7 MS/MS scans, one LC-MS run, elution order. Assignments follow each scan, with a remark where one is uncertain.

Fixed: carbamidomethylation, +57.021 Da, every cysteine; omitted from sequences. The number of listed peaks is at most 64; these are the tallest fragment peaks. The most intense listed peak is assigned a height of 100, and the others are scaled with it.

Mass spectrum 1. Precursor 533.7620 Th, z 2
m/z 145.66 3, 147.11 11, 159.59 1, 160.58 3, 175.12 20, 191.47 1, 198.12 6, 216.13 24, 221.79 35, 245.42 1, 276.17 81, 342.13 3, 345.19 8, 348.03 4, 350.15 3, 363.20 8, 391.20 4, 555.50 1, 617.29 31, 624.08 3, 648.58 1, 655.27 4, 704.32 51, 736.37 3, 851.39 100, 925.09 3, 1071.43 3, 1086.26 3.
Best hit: SKFSPEN[Deamidated]TR
P(correct): 99%
Runners-up: none
Modifications: deamidation on N7; Measured neutral mass: 1065.509 Da
Peak labels:
y1	175.12
b2-18	198.12
b2	216.13
y2	276.17
PEN[Deamidated] internal	342.13
b3-18	345.19
b3	363.20
y3	391.20
y5	617.29
y6	704.32
y7	851.39

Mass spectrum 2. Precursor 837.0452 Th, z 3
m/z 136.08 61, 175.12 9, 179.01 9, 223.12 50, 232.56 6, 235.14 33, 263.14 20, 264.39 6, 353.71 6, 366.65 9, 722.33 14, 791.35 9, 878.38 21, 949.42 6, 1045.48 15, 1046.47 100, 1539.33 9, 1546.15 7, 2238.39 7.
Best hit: YVVVSHTAGSSCNTPASCQQQ[Deamidated]AR
P(correct): 30%
Runners-up: YVVVSHTAGSSCNTPASCQQ[Deamidated]QAR (30%); YVVVSHTAGSSCNTPASCQ[Deamidated]QQAR (25%)
The fragments leave the site open.
Protein match: Peptidoglycan recognition protein 1 (PGLYRP1, O75594); Measured neutral mass: 2508.114 Da
Peak labels (best match):
immonium Y	136.08
y1	175.12
a2	235.14
b2	263.14
y6	791.35
y7	878.38
y8	949.42
y9	1046.47

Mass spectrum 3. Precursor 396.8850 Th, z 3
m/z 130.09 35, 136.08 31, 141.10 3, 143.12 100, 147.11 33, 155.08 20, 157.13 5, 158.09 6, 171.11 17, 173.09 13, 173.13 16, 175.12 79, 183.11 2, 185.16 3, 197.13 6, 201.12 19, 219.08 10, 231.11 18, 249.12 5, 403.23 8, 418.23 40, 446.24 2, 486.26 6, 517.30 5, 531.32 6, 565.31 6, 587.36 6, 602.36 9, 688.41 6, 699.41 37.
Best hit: GLM[Oxidation]ATPAKLN[Deamidated]R
P(correct): 98%
Runners-up: none
Modifications: oxidation on M3 and deamidation on N10; Measured neutral mass: 1187.633 Da
Peak labels:
a2	143.12
AT-18 internal	155.08
y1-17	158.09
b2	171.11
AT internal	173.09
y1	175.12
M[Oxidation]A internal	219.08
y3	403.23
y4	531.32
y5	602.36
y6	699.41

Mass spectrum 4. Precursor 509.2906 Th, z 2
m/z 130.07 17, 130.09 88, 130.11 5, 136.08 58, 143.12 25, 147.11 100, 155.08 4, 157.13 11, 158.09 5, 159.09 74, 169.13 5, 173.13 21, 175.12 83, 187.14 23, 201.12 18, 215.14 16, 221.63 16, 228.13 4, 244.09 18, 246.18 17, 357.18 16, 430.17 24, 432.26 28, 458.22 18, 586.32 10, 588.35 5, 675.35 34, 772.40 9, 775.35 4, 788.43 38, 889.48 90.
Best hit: KTINQ[Deamidated]WVK
P(correct): 60%
Runners-up: KTIN[Deamidated]QWVK (35%)
The fragments leave the site open.
Protein match: Leukocyte elastase inhibitor (SERPINB1, P30740); Measured neutral mass: 1016.567 Da
Peak labels (best match):
y1-17	130.09
y1	147.11
immonium W	159.09
TI-28 internal	187.14
TI internal	215.14
IN internal	228.13
NQ[Deamidated] internal	244.09
y2	246.18
INQ[Deamidated] internal	357.18
NQ[Deamidated]W internal	430.17
y3	432.26
TINQ[Deamidated] internal	458.22
b5	586.32
y5	675.35
b6	772.40
y6	788.43
y7	889.48

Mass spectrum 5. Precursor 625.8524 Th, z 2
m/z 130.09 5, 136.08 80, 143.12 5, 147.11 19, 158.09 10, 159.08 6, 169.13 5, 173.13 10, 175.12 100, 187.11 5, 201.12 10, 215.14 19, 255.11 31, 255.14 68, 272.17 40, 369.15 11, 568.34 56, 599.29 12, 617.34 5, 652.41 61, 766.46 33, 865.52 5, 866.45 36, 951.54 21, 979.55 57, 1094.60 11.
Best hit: N[Deamidated]RNVNPVALPR
P(correct): 99%
Runners-up: none
Modifications: deamidation on N1; Protein match: Cathepsin G (CTSG, P08311); Measured neutral mass: 1249.690 Da
Peak labels:
y1-17	158.09
y1	175.12
b2-17	255.11
y2-17	255.14
y2	272.17
b3-17	369.15
y10(2+)	568.34
b5	599.29
precursor-17(2+)	617.34
y6	652.41
y7	766.46
y8	865.52
b8	866.45

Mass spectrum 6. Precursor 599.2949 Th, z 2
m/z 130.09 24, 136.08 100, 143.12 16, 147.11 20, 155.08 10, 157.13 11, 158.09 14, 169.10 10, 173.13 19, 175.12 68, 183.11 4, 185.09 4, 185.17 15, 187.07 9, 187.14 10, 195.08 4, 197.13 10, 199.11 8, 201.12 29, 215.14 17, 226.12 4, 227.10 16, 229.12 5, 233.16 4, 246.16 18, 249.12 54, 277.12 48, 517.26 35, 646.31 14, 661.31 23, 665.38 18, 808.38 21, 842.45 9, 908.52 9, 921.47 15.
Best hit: FQ[Deamidated]LFGSPSGQ[Deamidated]K
P(correct): 98%
Runners-up: none
Modifications: deamidation on Q2 and deamidation on Q10; Protein match: Lactotransferrin (LTF, P02788); Measured neutral mass: 1196.575 Da
Peak labels:
y1-17	130.09
y1	147.11
a2	249.12
b2	277.12
y5	517.26
y7	661.31
y8	808.38
y9	921.47

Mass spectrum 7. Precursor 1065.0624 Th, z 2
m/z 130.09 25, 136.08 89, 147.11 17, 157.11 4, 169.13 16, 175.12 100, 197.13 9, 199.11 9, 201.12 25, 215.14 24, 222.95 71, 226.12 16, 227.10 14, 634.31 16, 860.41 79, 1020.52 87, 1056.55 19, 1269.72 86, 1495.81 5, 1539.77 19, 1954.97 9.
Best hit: RFCGLPQ[Deamidated]PETVGQLGTVLR
P(correct): 60%
Runners-up: none
Measured neutral mass: 2128.110 Da
Peak labels:
y1-18	157.11
y1	175.12
PQ[Deamidated]-28 internal	199.11
TV internal	201.12
PQ[Deamidated] internal	227.10
b5	634.31
b7	860.41
precursor-17(2+)	1056.55
y12	1269.72
y14	1495.81
b18	1954.97

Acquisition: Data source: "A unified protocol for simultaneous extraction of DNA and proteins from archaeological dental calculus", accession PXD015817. The biological material was derived from Homo sapiens. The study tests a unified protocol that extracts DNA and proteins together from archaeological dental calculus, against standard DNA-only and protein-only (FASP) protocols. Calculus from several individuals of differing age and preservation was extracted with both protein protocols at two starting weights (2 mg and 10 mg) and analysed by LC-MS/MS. Experimental condition: material: archaeological dental calculus. The proteins were cleaved with trypsin. The mass spectrometer was Q Exactive.